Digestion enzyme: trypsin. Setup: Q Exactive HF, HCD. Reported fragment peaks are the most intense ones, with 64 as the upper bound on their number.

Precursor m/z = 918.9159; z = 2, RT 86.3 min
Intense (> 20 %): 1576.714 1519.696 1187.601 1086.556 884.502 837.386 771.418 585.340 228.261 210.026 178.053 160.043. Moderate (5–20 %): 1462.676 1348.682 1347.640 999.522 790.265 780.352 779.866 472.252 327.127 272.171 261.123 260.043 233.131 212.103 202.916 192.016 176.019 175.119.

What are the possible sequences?
YPGGDC(+57.02)TSDIWLAERP (confidence 0.99)

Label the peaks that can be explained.
212.103: internal-PGG; 233.131: a2; 261.123: b2; 272.171: y2; 472.252: y4; 585.340: y5; 771.418: y6; 779.866: y14-H2O++; 780.352: y14-NH3++; 837.386: y15++; 884.502: y7; 999.522: y8; 1086.556: y9; 1187.601: y10; 1347.640: y11; 1462.676: y12; 1519.696: y13; 1576.714: y14

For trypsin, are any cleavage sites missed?
No missed sites.